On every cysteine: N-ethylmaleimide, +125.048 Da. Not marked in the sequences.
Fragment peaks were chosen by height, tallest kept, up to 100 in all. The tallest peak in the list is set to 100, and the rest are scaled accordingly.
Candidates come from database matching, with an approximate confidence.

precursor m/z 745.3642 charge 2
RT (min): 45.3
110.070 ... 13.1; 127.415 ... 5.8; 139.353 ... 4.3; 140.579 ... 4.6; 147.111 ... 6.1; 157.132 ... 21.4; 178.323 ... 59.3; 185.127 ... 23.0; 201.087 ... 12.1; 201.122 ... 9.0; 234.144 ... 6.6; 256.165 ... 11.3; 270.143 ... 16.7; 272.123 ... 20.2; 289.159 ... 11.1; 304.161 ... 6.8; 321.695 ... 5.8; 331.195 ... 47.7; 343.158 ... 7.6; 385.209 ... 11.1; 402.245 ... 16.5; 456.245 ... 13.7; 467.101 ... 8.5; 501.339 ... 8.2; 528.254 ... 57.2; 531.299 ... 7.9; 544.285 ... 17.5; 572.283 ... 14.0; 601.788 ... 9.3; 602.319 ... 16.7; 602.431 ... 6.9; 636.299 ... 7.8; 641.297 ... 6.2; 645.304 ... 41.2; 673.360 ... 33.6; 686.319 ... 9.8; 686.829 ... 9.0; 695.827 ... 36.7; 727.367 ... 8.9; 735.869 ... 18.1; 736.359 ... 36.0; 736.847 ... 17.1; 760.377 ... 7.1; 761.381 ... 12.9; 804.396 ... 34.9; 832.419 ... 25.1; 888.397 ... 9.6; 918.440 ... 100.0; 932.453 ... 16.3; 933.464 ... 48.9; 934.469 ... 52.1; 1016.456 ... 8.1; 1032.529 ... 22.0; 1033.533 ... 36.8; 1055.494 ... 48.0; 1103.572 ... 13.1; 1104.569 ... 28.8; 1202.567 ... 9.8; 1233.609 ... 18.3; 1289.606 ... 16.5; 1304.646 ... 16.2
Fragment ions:
289.159 → y3 +GGR
402.245 → y4 +I
602.319 → y6 +AE
673.360 → y7 +A
804.396 → y8 +M
918.440 → y9 +N
1055.494 → y10 +H
528.254 → y10²⁺
1202.567 → y11 +F
601.788 → y11²⁺
1289.606 → y12 +S
645.304 → y12²⁺
695.827 → y13²⁺ +T
201.122 → b2 +VT
572.283 → b5 +SFH
686.319 → b6 +N
888.397 → b8 +MA
636.299 → y12-H2O²⁺
686.829 → y13-H2O²⁺
270.143 → b3-H2O
544.285 → a5
736.359 → precursor-H2O²⁺
736.847 → precursor-NH3²⁺
201.087 → internal-AE
272.123 → internal-AAE
385.209 → internal-AAEI
110.070 → immonium H
Likeliest peptide: VTSFHNMAAEIGGR
Conf.: near certain
Modifications: none
Formula: C63H100N20O20S
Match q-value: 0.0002
Measured neutral mass: 1488.714 Da
Order taken from the database: A9-E10, G12-R14

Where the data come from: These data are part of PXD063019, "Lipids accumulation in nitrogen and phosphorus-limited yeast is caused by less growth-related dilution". Organisms in this study: Yarrowia lipolytica and Rhodotorula toruloides. Experimental condition: strain: IFO0880; material: cells; method: label-free data-dependent acquisition, Orbitrap Fusion Lumos. Proteolysis: trypsin. These are HCD spectra.